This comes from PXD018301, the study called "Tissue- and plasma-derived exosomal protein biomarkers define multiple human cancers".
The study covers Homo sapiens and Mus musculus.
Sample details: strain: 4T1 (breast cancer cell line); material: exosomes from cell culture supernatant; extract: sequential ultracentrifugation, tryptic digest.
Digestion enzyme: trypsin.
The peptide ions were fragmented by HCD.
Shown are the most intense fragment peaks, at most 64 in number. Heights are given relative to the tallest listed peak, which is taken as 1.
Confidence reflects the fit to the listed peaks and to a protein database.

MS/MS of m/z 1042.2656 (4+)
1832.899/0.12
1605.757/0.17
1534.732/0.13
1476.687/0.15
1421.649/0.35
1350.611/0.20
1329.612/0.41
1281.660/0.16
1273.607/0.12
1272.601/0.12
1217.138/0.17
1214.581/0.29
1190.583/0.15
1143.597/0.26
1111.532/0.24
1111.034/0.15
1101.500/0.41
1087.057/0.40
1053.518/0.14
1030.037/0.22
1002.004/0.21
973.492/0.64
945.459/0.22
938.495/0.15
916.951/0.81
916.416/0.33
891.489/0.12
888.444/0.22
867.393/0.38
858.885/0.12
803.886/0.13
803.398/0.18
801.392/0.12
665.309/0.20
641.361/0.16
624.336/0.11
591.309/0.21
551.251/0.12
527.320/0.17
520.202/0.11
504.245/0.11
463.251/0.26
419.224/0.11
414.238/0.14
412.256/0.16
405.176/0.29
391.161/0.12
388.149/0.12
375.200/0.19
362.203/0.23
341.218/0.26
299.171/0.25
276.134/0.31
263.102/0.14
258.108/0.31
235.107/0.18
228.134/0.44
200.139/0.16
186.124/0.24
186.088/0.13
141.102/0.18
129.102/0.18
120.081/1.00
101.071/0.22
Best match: K[+57.0215]LDLNC[+57.0215]DGQLDFQEFLNLIGGLAIAC[+57.0215]HDSFIQTSQK (confidence 65%) or KLD[+57.0215]LNC[+57.0215]DGQLDFQEFLNLIGGLAIAC[+57.0215]HDSFIQTSQK (confidence 15%) or [+57.0215]-KLDLNC[+57.0215]DGQLDFQEFLNLIGGLAIAC[+57.0215]HDSFIQTSQK (confidence 5%)
Protein match: Protein S100-A11 (S100a11, P50543); Position in protein: 61-96; Observed mass: 4165.033 Da
Ions assigned (best match):
362.20  y3
463.25  y4
591.31  y5
938.50  y8
1053.52  y9
1190.58  y10
1350.61  y11
1421.65  y12
1534.73  y13
1605.76  y14
888.44  y16++
1832.90  y17
916.95  y17++
973.49  y18++
1030.04  y19++
1087.06  y20++
1143.60  y21++
1217.14  y22++
1281.66  y23++
414.24  b3
527.32  b4
641.36  b5
801.39  b6
916.42  b7
1101.50  b9
551.25  b9++
1214.58  b10
1329.61  b11
665.31  b11++
1476.69  b12
867.39  b14++
1111.03  b18++
129.10  y1-H2O
141.10  b2-H2O++
624.34  b5-NH3
858.89  b14-NH3++
186.09  internal GQ
200.14  internal LN-CO
228.13  internal LN
235.11  internal SF
258.11  internal QE
263.10  internal DF
276.13  internal FQ
299.17  internal GQL
341.22  internal LNL
375.20  internal FLN
391.16  internal DFQ
405.18  internal FQE
504.25  internal QLDF
520.20  internal DFQE
101.07  Q immonium
120.08  F immonium
1111.53  b18++ isotope